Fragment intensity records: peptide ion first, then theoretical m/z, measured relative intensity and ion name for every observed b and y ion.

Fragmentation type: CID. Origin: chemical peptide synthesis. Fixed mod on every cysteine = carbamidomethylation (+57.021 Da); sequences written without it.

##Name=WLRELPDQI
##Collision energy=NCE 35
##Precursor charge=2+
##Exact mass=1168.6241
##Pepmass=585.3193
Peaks
• x=260.160 y=0.04 = y2
• x=375.187 y=0.02 = y3
• x=398.229 y=0.03 = b6++
• x=435.738 y=0.27 = y7++
• x=456.272 y=0.12 = b3
• x=472.240 y=0.61 = y4
• x=492.280 y=0.02 = y8++
• x=519.772 y=1.00 = b8++
• x=698.398 y=0.48 = b5
• x=795.451 y=0.01 = b6
• x=870.468 y=0.07 = y7
• x=910.478 y=0.08 = b7
• x=1038.537 y=0.07 = b8

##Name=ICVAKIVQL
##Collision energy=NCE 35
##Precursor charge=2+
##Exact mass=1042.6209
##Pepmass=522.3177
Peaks
• x=260.160 y=0.18 = y2
• x=274.122 y=0.50 = b2
• x=359.229 y=0.06 = y3
• x=373.190 y=0.22 = b3
• x=392.741 y=0.06 = b7++
• x=444.228 y=0.13 = b4
• x=456.770 y=0.86 = b8++
• x=465.776 y=0.23 = y8++
• x=472.313 y=0.04 = y4
• x=572.323 y=0.05 = b5
• x=600.408 y=0.09 = y5
• x=671.445 y=0.42 = y6
• x=685.407 y=0.13 = b6
• x=770.513 y=1.00 = y7
• x=784.475 y=0.60 = b7
• x=912.534 y=0.14 = b8
• x=930.544 y=0.06 = y8

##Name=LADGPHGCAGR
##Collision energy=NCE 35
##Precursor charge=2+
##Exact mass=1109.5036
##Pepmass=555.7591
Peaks
• x=175.119 y=0.03 = y1
• x=185.128 y=0.03 = b2
• x=232.140 y=0.04 = y2
• x=296.148 y=0.01 = b6++
• x=300.155 y=0.03 = b3
• x=303.178 y=0.05 = y3
• x=324.659 y=0.01 = b7++
• x=329.148 y=0.44 = y6++
• x=357.177 y=0.03 = b4
• x=377.674 y=0.09 = y7++
• x=404.674 y=0.01 = b8++
• x=406.185 y=1.00 = y8++
• x=440.193 y=0.03 = b9++
• x=454.230 y=0.06 = b5
• x=463.698 y=0.51 = y9++
• x=468.703 y=0.03 = b10++
• x=499.217 y=0.22 = y10++
• x=520.230 y=0.45 = y5
• x=591.289 y=0.14 = b6
• x=648.310 y=0.03 = b7
• x=657.289 y=0.10 = y6
• x=754.341 y=0.14 = y7
• x=808.341 y=0.03 = b8
• x=811.363 y=0.13 = y8
• x=879.378 y=0.03 = b9
• x=926.390 y=0.08 = y9
• x=936.399 y=0.03 = b10
• x=997.427 y=0.03 = y10